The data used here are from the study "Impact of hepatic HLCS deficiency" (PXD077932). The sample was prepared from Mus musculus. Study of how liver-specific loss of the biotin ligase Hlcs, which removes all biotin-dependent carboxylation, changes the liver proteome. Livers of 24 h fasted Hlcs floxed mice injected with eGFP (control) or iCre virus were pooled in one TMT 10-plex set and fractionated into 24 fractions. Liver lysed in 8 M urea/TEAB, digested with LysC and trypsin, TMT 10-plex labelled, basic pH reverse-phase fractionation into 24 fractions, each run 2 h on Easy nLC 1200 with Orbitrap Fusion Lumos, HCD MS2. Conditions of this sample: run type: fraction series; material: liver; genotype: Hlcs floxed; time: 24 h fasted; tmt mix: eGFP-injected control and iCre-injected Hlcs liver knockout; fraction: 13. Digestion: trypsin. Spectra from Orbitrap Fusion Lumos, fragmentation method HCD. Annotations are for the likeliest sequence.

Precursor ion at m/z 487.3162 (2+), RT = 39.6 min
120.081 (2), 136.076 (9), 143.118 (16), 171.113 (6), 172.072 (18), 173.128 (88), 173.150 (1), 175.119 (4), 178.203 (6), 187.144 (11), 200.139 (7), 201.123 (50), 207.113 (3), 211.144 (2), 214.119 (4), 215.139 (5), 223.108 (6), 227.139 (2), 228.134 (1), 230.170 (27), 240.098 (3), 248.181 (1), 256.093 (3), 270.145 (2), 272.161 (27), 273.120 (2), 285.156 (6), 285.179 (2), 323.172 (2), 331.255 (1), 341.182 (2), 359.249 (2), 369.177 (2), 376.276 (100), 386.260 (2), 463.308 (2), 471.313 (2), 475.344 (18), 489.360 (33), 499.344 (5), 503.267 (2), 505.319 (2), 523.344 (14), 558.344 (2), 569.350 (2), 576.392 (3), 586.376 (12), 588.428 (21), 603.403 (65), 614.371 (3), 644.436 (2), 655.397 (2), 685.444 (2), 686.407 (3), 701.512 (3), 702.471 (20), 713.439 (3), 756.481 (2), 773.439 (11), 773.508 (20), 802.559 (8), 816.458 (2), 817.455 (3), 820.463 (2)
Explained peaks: 376.276 (y1 +K[TMT6plex]); 489.360 (y2 +I); 603.403 (y3 +N); 702.471 (y4 +V); 773.508 (y5 +A); 201.123 (b2 +SI); 272.161 (b3 +A); 359.249 (y1-NH3); 586.376 (y3-NH3); 685.444 (y4-NH3); 756.481 (y5-NH3); 173.128 (a2); 143.118 (AV-CO internal); 171.113 (AV internal); 200.139 (NI-CO internal); 214.119 (VN internal); 228.134 (NI internal); 285.156 (AVN internal); 230.170 (tag ion)
Ranked matches: {"SIAVNIK[TMT6plex]": "98%"}
Modified residues: a TMT 6/10/11-plex tag on K7 | Chemical formula: C41[13C]4H81N10[15N]O12 | Calculated mass: 972.6171 Da | Error: +0.8 ppm | Matched intensity: 70% | Bonds covered: 5 of 6 | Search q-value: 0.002 | Protein match: Succinyl-CoA:glutarate CoA-transferase (Sugct, Q7TNE1) | Organism: Mus musculus | Observed mass: 972.618 Da | Residues whose order the peaks leave open: S1-I2